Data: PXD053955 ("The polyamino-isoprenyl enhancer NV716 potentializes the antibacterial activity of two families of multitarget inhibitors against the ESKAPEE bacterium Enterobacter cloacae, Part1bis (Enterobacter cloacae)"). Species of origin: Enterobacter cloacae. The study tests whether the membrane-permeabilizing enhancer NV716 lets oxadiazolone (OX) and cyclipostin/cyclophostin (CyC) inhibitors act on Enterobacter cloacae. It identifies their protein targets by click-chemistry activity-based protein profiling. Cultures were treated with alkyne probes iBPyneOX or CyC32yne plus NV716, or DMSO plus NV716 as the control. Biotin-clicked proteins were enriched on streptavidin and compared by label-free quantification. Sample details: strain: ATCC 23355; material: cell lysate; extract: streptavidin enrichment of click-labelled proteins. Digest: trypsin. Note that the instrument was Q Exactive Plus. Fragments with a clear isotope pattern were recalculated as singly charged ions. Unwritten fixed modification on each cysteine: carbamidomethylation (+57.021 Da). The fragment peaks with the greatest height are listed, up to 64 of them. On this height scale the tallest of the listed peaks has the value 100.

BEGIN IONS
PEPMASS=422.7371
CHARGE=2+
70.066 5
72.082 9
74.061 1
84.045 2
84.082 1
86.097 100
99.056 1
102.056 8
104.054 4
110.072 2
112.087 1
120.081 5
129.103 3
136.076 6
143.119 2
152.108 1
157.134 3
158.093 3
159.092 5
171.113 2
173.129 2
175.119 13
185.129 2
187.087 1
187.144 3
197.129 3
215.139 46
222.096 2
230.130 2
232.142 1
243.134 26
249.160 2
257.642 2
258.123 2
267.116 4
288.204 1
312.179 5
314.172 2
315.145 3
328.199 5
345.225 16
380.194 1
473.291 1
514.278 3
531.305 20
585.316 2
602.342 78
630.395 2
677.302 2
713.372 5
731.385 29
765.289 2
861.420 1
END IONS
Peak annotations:
Imm-E-18: 84.05
Imm-L/I: 86.10
Imm-E: 102.06
Imm-R-17: 112.09
internal GI-28: 143.12
y(1)-17: 158.09
Imm-W: 159.09
internal GI: 171.11
y(1): 175.12
a(2): 215.14
internal AW-28: 230.13
b(2): 243.13
y(4)-17^2+: 257.64
internal AW: 258.12
y(2): 288.20
b(3): 314.17
internal AWG: 315.15
y(3)-17: 328.20
y(3): 345.23
y(4)-17: 514.28
y(4): 531.31
y(5)-17: 585.32
y(5): 602.34
y(6)-18: 713.37
y(6): 731.39
Hits:
#1 LEAWGIR 99%
PTMs: none
Mass error: -0.8 ppm
Share of listed intensity explained: 83%
Bond coverage: 6 of 6
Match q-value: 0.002
Taxon: Enterobacter cloacae
Stretches of unproven order: none